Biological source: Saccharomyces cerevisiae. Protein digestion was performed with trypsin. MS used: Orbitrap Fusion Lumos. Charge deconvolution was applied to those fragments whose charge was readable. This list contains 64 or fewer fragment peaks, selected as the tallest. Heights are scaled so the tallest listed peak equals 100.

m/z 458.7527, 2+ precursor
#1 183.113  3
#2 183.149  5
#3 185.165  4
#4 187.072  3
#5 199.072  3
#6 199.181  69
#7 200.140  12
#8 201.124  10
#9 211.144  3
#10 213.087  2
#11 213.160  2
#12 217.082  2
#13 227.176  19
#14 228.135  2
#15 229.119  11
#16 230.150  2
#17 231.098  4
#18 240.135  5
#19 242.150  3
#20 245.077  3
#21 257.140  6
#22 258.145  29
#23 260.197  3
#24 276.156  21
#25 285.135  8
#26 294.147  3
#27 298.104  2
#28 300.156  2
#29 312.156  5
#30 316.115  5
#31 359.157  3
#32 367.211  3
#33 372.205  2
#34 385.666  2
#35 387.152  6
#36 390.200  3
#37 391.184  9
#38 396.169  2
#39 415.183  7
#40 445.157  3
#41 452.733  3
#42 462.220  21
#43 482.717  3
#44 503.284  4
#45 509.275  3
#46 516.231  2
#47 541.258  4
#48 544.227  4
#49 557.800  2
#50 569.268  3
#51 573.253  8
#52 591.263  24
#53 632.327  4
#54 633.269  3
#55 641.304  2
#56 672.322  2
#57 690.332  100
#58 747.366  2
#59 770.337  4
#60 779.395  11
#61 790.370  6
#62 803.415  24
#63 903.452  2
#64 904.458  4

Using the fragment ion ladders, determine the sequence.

In neutral form, the 2+ precursor at m/z 458.7527 has a mass of 915.491 Da.

Series: y; read from: C-terminus; start: water plus a proton (19.018):
y2 276.156: +257.138 = possibly E + K, or R + T
y3 391.184: +115.028 = D
y4 462.220: +71.036 = A
y5 591.263: +129.043 = E
y6 690.332: +99.069 = V
y7 803.415: +113.083 = L/I
Final y -> MH+: 113.08 = L/I

From these steps alone: LLVEAD[257.138]. L = Leu or Ile.

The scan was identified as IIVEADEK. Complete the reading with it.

257.138 Da is EK, whose residues add up to 257.138.
Peptide mass: 915.491 Da (calculated).

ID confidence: 99%
Peak assignments: 276.156: y2, 391.184: y3, 462.220: y4, 591.263: y5, 690.332: y6, 803.415: y7, 227.176: b2, 258.145: y2-H2O, 573.253: y5-H2O, 672.322: y6-H2O, 199.181: a2, 185.165: int(IV-CO), 187.072: int(AD), 201.124: int(VE-CO), 213.160: int(IV), 217.082: int(DE-CO), 229.119: int(VE), 245.077: int(DE), 298.104: int(EAD-H2O), 300.156: int(VEA), 316.115: int(EAD), 415.183: int(VEAD), 445.157: int(EADE)